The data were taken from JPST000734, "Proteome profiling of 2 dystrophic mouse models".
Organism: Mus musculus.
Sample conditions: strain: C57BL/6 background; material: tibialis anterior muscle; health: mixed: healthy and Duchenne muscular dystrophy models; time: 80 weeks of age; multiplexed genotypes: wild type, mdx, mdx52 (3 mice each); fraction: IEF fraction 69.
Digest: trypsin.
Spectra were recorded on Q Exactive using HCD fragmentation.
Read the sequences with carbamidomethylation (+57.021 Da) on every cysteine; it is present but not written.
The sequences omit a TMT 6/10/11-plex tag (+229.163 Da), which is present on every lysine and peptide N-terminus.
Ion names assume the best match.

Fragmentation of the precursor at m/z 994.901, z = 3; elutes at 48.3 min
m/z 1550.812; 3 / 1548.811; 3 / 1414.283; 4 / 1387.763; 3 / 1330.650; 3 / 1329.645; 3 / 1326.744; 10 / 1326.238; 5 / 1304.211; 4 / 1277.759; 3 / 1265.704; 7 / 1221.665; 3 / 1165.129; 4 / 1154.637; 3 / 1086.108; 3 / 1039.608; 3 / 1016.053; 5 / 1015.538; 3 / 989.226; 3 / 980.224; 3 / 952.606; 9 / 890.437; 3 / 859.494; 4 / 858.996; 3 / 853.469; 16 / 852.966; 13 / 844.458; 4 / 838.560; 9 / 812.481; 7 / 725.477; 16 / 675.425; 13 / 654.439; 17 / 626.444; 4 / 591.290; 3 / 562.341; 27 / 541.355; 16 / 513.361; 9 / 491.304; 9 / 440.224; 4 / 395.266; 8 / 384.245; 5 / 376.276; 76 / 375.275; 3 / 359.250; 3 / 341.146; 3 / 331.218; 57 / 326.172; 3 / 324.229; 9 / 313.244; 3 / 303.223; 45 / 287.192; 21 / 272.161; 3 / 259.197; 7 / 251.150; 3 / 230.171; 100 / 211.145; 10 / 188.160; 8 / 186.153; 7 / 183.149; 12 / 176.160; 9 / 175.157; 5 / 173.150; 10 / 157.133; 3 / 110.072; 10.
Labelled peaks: 376.276 (y_1) | 491.304 (y_2) | 562.341 (y_3) | 675.425 (y_4) | 812.481 (y_5) | 1039.608 (y_7) | 1265.704 (y_9) | 1548.811 (y_12) | 852.966 (y_13++) | 1326.238 (y_22++) | 331.218 (b_1) | 541.355 (b_3) | 654.439 (b_4) | 725.477 (b_5) | 838.560 (b_6) | 952.606 (b_7) | 1277.759 (b_10) | 858.996 (b_14++) | 359.250 (y_1-NH3) | 844.458 (y_13-NH3++) | 303.223 (a_1) | 513.361 (a_3) | 626.444 (a_4) | 183.149 (internal-PI-CO) | 211.145 (internal-PI) | 251.150 (internal-LH) | 324.229 (internal-PIL) | 326.172 (internal-PID) | 341.146 (internal-PEN) | 395.266 (internal-PILA) | 440.224 (internal-RPGE) | 591.290 (internal-PENLH) | 110.072 (immonium H) | 230.171 (whole tag) | 853.469 (y_13++ isotope) | 859.494 (b_14++ isotope) | 1326.744 (y_22++ isotope)
Possible identities:
1. TPILAINPIDRPGEPENLHIADK with an M+1 precursor | 0.65
2. TPILAIN[+0.9840]PIDRPGEPENLHIADK | 0.05